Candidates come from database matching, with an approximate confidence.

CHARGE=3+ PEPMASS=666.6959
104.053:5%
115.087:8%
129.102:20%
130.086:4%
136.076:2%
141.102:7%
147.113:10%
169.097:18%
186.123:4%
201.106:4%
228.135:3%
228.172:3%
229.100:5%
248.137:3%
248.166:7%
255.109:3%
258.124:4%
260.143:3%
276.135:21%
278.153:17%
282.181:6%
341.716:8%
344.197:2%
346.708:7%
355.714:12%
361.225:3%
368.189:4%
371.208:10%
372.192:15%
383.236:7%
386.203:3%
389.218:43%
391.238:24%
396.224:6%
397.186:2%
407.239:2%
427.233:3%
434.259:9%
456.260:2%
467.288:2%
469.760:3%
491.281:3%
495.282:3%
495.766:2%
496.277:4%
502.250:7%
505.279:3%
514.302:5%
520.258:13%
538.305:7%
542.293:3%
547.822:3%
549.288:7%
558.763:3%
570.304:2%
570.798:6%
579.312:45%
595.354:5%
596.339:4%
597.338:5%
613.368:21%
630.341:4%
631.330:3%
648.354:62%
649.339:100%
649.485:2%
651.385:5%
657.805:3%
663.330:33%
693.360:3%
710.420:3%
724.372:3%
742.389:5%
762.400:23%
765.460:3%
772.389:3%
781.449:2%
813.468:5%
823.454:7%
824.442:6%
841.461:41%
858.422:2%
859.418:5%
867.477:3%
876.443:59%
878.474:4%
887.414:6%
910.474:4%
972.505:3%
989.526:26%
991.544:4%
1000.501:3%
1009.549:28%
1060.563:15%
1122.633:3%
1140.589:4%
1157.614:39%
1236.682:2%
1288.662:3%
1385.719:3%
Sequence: VKNGTLPMPAINVNDSVTK
Conf.: 99%
Also possible: nothing close
Elemental formula: C86H148N24O28S; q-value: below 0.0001; Taxon: Cellulophaga lytica; Neutral mass: 1997.066 Da
Fragment annotation:
y8: 876.443
y11 2+: 579.312
b8: 841.461
y11: 1157.614
y6: 663.330
b10: 1009.549
y9: 989.526
y7: 762.400
b6: 613.368
y1-H2O: 129.102
int(PA): 169.097
y10: 1060.563
b7 2+: 355.714
y1: 147.113
y4: 434.259
int(PA-CO): 141.102
b8-H2O: 823.454
b7-H2O 2+: 346.708
y5: 549.288
y11-NH3 2+: 570.798
b8-NH3: 824.442
int(PAI): 282.181
int(PAIN): 396.224
int(PM): 229.100
imm M: 104.053
a8: 813.468
y8-NH3: 859.418
b6-H2O: 595.354
int(PM-CO): 201.106
b10-H2O 2+: 496.277
b10-H2O: 991.544
y1-NH3: 130.086
y11-NH3: 1140.589
b6-NH3: 596.339
b10 2+: 505.279
int(IN): 228.135
b11: 1122.633
b2: 228.172
int(NGTL): 386.203
b9 2+: 469.760
y13 2+: 693.360
y12: 1288.662
y9-NH3: 972.505
b7: 710.420
y13: 1385.719
y11-H2O 2+: 570.304
b12: 1236.682

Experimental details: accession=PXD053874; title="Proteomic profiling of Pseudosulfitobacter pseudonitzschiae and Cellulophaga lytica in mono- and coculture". Organisms in this study: Cellulophaga lytica and Pseudosulfitobacter pseudonitzschiae. Sample details: material: cells from agar colonies; medium: RMAR agar (1.2% agar). Digestion protease: trypsin. Instrument = Orbitrap Exploris 480; fragmentation = HCD.